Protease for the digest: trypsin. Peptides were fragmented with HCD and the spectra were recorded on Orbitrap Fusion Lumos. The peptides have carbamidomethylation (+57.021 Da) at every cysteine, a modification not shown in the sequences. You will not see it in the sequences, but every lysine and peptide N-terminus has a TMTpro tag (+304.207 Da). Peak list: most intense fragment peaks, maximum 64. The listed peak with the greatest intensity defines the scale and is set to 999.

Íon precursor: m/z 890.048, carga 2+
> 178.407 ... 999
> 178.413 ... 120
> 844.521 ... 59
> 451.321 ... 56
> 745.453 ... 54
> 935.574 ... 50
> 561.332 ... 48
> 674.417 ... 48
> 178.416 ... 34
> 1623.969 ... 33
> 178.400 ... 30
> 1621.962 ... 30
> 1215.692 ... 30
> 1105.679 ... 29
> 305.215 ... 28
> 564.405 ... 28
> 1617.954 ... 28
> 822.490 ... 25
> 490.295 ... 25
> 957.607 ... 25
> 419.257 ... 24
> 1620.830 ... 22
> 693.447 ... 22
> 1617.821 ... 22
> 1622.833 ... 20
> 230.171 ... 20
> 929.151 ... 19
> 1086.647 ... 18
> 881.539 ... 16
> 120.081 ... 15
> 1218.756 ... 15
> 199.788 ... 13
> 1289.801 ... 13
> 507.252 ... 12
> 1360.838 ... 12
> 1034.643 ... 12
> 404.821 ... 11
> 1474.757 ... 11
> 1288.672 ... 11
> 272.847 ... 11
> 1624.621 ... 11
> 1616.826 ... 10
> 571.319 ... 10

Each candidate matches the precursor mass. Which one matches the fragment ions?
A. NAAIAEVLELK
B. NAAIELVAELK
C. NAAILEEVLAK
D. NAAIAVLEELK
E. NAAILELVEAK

D; NAAIAVLEELK. b and y ions that find a matching peak: 15 for A, 13 for B, 9 for C, 19 for D and 9 for E.

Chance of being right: 99%
What each peak is:
b6	844.521
y1	451.321
b5	745.453
y5	935.574
b3	561.332
b4	674.417
b9	1215.692
y7	1105.679
cleaved tag	305.215
y2	564.405
y4	822.490
b2	490.295
b7	957.607
b1	419.257
y3	693.447
b8	1086.647
precursor-NH3++	881.539
y8	1218.756
y9	1289.801
y10	1360.838
y6	1034.643